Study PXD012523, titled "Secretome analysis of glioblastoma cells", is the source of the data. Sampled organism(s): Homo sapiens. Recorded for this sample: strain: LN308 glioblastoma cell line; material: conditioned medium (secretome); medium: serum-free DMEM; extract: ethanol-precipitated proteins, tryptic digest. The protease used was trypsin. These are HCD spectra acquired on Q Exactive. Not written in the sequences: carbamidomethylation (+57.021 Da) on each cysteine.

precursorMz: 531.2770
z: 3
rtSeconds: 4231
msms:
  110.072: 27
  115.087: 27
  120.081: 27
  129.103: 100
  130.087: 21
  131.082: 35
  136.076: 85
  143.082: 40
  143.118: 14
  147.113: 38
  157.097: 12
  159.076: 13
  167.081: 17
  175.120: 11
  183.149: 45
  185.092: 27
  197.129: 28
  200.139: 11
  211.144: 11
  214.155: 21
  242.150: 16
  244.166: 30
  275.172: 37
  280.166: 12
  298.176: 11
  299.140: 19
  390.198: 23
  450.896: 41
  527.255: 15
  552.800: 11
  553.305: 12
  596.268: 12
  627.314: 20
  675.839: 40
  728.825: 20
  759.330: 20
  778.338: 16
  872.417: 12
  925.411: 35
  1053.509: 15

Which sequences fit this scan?
AAVPSIKFCLDN[Deamidated]GAK
ID confidence: high
Other candidates: n/a

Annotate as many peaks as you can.
147.113 y1 | 275.172 y3 | 390.198 y4 | 778.338 y7 | 925.411 y8 | 1053.509 y9 | 527.255 y9^2 | 627.314 y11^2 | 675.839 y12^2 | 450.896 y12^3 | 143.082 b2 | 242.150 b3 | 129.103 y1-H2O | 130.087 y1-NH3 | 200.139 y2-H2O | 115.087 a2 | 214.155 a3 | 280.166 internal-PSI-H2O | 298.176 internal-PSI | 120.081 F immonium